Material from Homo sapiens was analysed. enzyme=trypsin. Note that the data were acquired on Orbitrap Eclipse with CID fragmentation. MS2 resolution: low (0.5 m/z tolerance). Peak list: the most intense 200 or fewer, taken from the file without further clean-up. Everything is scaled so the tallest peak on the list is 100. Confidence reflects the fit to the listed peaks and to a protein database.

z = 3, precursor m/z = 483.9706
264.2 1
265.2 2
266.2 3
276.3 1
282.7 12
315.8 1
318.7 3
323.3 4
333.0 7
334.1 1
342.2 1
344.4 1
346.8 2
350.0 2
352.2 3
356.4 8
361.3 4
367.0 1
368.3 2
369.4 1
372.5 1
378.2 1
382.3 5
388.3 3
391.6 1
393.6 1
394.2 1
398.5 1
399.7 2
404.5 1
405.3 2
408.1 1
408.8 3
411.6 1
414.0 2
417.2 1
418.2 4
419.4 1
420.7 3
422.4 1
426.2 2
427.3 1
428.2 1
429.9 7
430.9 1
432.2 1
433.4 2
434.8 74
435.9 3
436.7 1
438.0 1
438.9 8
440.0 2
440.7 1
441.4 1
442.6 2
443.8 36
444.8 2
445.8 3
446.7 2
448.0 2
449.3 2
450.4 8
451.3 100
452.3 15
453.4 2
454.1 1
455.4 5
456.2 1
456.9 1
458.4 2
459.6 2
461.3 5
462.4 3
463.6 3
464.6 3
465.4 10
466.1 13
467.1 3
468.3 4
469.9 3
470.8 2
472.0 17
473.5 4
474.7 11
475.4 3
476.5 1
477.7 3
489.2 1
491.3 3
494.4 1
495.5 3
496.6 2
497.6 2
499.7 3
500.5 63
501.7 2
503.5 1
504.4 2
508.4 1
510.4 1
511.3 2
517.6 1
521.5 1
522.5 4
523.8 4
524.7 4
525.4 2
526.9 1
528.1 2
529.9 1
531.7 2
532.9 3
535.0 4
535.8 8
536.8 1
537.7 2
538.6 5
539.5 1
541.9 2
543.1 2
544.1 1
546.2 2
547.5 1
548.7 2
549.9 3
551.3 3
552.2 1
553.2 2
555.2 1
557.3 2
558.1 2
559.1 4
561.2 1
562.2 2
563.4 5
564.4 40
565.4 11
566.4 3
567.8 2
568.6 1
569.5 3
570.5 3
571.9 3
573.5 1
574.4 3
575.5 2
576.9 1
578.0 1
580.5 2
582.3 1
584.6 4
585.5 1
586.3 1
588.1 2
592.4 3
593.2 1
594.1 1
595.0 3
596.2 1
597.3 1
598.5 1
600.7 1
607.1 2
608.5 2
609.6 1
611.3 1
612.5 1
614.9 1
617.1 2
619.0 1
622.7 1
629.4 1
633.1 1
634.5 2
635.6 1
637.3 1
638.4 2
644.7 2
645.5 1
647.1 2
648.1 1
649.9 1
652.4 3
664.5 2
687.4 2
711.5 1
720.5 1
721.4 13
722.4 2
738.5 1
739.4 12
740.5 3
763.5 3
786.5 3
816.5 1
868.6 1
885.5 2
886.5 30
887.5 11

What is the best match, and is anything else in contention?
  [TMTpro]-LFSSFLK[TMTpro]	high

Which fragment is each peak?
451.3: y1+, 500.5: b6++, 564.4: y2+, 886.5: b5+, 452.3: y1+ M+1, 721.4: b4-H2O+, 282.7: y2++, 739.4: b4+, 887.5: b5+ M+1, 418.2: b1+, 740.5: b4+ M+1, 652.4: b3+, 722.4: b4-H2O+ M+1, 419.4: b1+ M+1

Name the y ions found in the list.
y1 and y2.

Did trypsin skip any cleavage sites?
It has none.

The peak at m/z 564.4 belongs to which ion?
The ion y2+ gives the peak at m/z 564.4; it corresponds to the last 2 residues (LK), charge 1+.

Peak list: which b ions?
b1, b3, b4, b5 and b6.